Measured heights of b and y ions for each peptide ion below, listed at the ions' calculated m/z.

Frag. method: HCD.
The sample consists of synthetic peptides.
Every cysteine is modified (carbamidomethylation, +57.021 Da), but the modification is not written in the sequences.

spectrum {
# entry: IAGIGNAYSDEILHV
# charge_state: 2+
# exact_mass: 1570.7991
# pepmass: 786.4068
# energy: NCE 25
|Mass|Height|Ion|
|:---|:---|:---|
|1387.69|15|y13|
|1217.58|100|y11|
|1160.56|25|y10|
|1046.52|26|y9|
|975.48|68|y8|
|812.41|49|y7|
|729.86|36|y14++|
|727.87|23|b14++|
|725.38|16|y6|
|694.35|43|y13++|
|609.29|10|y11++|
|597.34|15|b7|
|368.23|11|y3|
|355.23|23|b4|
|255.15|34|y2|
|242.15|55|b3|
|185.13|17|b2|
|118.09|8|y1|
}

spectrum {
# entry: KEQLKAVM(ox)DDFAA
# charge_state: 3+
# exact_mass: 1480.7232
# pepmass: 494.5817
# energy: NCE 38
|Mass|Height|Ion|
|:---|:---|:---|
|1174.58|9|b10|
|1059.55|6|b9|
|944.52|4|b8|
|797.49|18|b7|
|698.42|22|b6|
|661.33|4|b11++|
|627.38|22|b5|
|587.79|100|b10++|
|530.28|40|b9++|
|499.29|37|b4|
|472.77|18|b8++|
|399.25|22|b7++|
|386.20|19|b3|
|349.71|3|b6++|
|258.14|13|b2|
|161.09|66|y2|
}

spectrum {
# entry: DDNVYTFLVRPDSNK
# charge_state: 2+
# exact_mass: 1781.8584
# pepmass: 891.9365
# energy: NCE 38
|Mass|Height|Ion|
|:---|:---|:---|
|1438.77|4|y12|
|1435.69|2|b12|
|1339.70|46|y11|
|1223.61|2|b10|
|1176.64|41|y10|
|1075.59|28|y9|
|928.52|20|y8|
|815.44|18|y7|
|716.37|15|y6|
|708.28|2|b6|
|607.24|2|b5|
|588.82|3|y10++|
|560.27|22|y5|
|538.30|2|y9++|
|463.21|2|y4|
|444.17|24|b4|
|348.19|11|y3|
|345.10|100|b3|
|261.16|9|y2|
|231.06|56|b2|
|147.11|6|y1|
}

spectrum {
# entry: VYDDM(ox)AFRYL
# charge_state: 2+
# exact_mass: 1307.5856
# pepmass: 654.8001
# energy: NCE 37
|Mass|Height|Ion|
|:---|:---|:---|
|1209.52|12|y9|
|1046.46|60|y8|
|1014.43|5|b8|
|931.43|30|y7|
|816.41|27|y6|
|669.37|100|y5|
|598.33|67|y4|
|493.19|5|b4|
|451.27|52|y3|
|378.17|8|b3|
|295.17|15|y2|
|263.14|22|b2|
|132.10|5|y1|
}

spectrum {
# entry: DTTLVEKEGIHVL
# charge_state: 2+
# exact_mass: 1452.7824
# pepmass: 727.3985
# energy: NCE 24
|Mass|Height|Ion|
|:---|:---|:---|
|1086.57|14|b10|
|1023.58|14|y9|
|924.51|21|y8|
|795.47|7|y7|
|669.89|7|y12++|
|661.85|71|b12++|
|619.36|14|y11++|
|612.32|100|b11++|
|568.84|7|y10++|
|530.28|14|b5|
|431.21|14|b4|
|368.23|14|y3|
}

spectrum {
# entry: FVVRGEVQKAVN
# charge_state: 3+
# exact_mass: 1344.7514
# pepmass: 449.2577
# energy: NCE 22
|Mass|Height|Ion|
|:---|:---|:---|
|787.45|1|b7|
|688.38|4|b6|
|607.36|7|b11++|
|599.85|24|y11++|
|559.32|5|y5|
|557.82|4|b10++|
|550.31|100|y10++|
|500.78|3|y9++|
|431.26|2|y4|
|394.23|1|b7++|
|344.69|2|b6++|
|329.70|1|y6++|
|247.14|12|b2|
|133.06|5|y1|
}

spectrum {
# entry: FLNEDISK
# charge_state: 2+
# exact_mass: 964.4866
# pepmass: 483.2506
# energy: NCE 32
|Mass|Height|Ion|
|:---|:---|:---|
|818.43|34|y7|
|732.36|30|b6|
|705.34|100|y6|
|619.27|2|b5|
|591.30|56|y5|
|504.25|77|b4|
|462.26|22|y4|
|375.20|14|b3|
|347.23|15|y3|
|261.16|100|b2|
|234.14|28|y2|
|147.11|48|y1|
}

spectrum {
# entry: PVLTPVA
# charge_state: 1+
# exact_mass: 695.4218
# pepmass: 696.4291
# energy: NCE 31
|Mass|Height|Ion|
|:---|:---|:---|
|607.38|10|b6|
|508.31|8|b5|
|411.26|83|b4|
|387.22|36|y4|
|310.21|63|b3|
|286.18|100|y3|
|197.13|93|b2|
|189.12|7|y2|
}

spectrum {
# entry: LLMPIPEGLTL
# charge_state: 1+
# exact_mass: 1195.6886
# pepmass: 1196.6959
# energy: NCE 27
|Mass|Height|Ion|
|:---|:---|:---|
|1065.60|17|b10|
|970.53|9|y9|
|964.55|7|b9|
|839.49|35|y8|
|794.45|4|b7|
|742.43|4|y7|
|629.35|100|y6|
|568.35|8|b5|
|455.27|8|b4|
|227.18|6|b2|
}

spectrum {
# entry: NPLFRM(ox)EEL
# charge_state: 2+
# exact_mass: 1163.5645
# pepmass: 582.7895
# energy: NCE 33
|Mass|Height|Ion|
|:---|:---|:---|
|1050.53|6|y8|
|1033.48|8|b8|
|953.48|38|y7|
|904.43|6|b7|
|840.39|100|y6|
|693.32|26|y5|
|628.36|3|b5|
|525.77|32|y8++|
|452.72|3|b7++|
|325.19|25|b3|
|212.10|21|b2|
|132.10|28|y1|
}

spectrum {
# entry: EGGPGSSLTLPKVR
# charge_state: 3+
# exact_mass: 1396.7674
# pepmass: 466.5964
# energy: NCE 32
|Mass|Height|Ion|
|:---|:---|:---|
|1057.64|4|y10|
|1000.61|4|y9|
|913.58|7|y8|
|826.55|10|y7|
|713.47|44|y6|
|634.87|2|y13++|
|612.42|23|y5|
|606.36|4|y12++|
|577.85|13|y11++|
|529.32|47|y10++|
|500.81|17|y9++|
|499.34|100|y4|
|457.30|18|y8++|
|413.78|10|y7++|
|402.28|5|y3|
|357.24|7|y6++|
|306.71|3|y5++|
|274.19|5|y2|
|250.17|26|y4++|
|244.09|1|b3|
|175.12|11|y1|
}

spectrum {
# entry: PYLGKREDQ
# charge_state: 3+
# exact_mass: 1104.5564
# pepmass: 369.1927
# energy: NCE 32
|Mass|Height|Ion|
|:---|:---|:---|
|845.45|21|y7|
|732.36|100|y6|
|675.34|6|y5|
|547.25|11|y4|
|504.76|5|y8++|
|480.25|4|b8++|
|423.23|21|y7++|
|374.21|5|b3|
|366.69|10|y6++|
|261.12|38|b2|
|147.08|47|y1|
}

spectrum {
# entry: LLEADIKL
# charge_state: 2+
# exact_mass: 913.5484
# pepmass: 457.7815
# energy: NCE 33
|Mass|Height|Ion|
|:---|:---|:---|
|801.47|33|y7|
|783.46|2|b7|
|688.39|74|y6|
|559.34|29|y5|
|542.28|11|b5|
|488.31|11|y4|
|427.26|2|b4|
|373.28|38|y3|
|356.22|6|b3|
|260.20|100|y2|
|227.18|47|b2|
|132.10|6|y1|
}

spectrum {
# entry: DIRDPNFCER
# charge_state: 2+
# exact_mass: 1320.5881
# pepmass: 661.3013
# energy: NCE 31
|Mass|Height|Ion|
|:---|:---|:---|
|1147.48|3|b9|
|1018.44|1|b8|
|937.38|7|y7|
|858.41|3|b7|
|822.36|37|y6|
|711.34|3|b6|
|611.26|2|y4|
|603.79|100|y9++|
|547.25|4|y8++|
|500.25|18|b4|
|464.19|1|y3|
|385.22|10|b3|
|229.12|2|b2|
|175.12|9|y1|
}